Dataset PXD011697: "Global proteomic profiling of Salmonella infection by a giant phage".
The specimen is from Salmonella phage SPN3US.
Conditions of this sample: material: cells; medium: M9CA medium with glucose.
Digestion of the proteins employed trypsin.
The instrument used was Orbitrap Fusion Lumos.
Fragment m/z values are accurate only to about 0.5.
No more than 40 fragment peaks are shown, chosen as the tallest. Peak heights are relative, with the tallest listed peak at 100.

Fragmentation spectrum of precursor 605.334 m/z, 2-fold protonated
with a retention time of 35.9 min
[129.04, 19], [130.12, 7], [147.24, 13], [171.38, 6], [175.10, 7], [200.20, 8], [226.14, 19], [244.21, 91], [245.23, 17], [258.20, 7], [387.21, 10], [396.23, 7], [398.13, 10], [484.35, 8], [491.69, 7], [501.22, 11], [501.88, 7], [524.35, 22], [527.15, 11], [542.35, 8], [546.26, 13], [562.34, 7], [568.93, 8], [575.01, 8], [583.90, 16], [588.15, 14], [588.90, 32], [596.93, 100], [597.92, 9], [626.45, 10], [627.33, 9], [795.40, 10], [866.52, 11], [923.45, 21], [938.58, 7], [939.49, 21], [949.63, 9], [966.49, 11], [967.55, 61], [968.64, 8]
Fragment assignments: 129.04 a1 or y1-H2O, 147.24 y1, 226.14 y2-H2O, 244.21 y2, 258.20 b2, 387.21 b3, 398.13 y4-H2O or b8++, 484.35 b4, 527.15 a5 or y11++, 626.45 b6, 938.58 a10, 949.63 b10-NH3, 966.49 b10
Matches:
1. RTEPAAPAATPK	confident
Modifications: none | Calculated monoisotopic mass: 1208.6513 Da | Share of listed intensity explained: 33% | Bond coverage: 6 of 11 | Neutral mass: 1208.653 Da